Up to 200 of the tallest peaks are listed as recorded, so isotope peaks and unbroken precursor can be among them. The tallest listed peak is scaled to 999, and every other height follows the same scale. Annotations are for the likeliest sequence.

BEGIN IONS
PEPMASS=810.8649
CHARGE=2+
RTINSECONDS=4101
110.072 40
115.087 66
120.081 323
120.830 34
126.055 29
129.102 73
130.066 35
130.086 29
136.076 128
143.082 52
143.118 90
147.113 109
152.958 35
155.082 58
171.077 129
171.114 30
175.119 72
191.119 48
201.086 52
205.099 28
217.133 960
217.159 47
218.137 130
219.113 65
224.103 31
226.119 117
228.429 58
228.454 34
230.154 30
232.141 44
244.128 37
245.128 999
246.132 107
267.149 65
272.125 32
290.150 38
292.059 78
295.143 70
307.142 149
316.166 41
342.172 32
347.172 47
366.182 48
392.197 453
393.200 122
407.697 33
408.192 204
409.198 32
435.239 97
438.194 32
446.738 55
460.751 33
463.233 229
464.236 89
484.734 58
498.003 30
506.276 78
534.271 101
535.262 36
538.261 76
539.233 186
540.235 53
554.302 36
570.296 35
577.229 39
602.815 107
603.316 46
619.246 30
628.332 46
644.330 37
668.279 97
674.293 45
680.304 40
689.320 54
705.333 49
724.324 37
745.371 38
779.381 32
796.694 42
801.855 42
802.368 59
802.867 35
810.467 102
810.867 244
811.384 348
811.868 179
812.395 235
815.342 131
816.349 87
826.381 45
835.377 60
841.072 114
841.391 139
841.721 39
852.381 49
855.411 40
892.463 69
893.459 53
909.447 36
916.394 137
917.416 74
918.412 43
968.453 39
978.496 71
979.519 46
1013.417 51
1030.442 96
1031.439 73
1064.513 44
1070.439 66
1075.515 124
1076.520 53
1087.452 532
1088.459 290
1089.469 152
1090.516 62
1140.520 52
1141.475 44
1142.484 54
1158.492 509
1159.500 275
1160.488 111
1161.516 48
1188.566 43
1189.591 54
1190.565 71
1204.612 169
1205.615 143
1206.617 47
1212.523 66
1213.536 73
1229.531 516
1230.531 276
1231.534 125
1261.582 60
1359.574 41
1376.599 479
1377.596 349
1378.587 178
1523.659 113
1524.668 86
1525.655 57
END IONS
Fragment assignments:
internal-AA-CO 115.09
immonium F 120.08
y1-H2O 129.10
y1-NH3 130.09
internal-AA 143.08
y1 147.11
internal-FA-CO 191.12
a2 217.13
a2+i 218.14
internal-FA 219.11
b2 245.13
b2+i 246.13
internal-FF-CO 267.15
internal-FAA 290.15
internal-FF 295.14
y2 307.14
internal-FAAG 347.17
internal-FFA 366.18
b3 392.20
b3+i 393.20
y3 408.19
y3+i 409.20
a4 435.24
b4 463.23
b4+i 464.24
a5 506.28
b5 534.27
y4 539.23
y4+i 540.24
y5 668.28
b7 705.33
prec-H2O^2 801.86
prec^2 810.87
y6 815.34
y6+i 816.35
y7 916.39
y8-NH3 1013.42
y8 1030.44
y8+i 1031.44
y9-NH3 1070.44
y9 1087.45
y9+i 1088.46
y9+2i 1089.47
y10-NH3 1141.48
y10-NH3+i 1142.48
y10 1158.49
y10+i 1159.50
b11 1213.54
y11 1229.53
y11+i 1230.53
y11+2i 1231.53
y12-NH3 1359.57
y12 1376.60
y12+i 1377.60
y13 1523.66
y13+i 1524.67
Peptide candidates: {"PFFAAGNTFEMTC(+57.02)K": 0.99}
Modified residues: carbamidomethylation on C13
Chemical formula: C73H105N17O21S2
Explained intensity: 64%
Backbone bonds with an ion: 13 of 13
Species: Rattus norvegicus
Measured neutral mass: 1619.715 Da
Stretches of unproven order: none

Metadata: Sample origin: Rattus norvegicus. Sample details: material: decellularized polycaprolactone fiber reinforced biotube. Digested with trypsin. MS/MS on Orbitrap Fusion, fragmentation by HCD.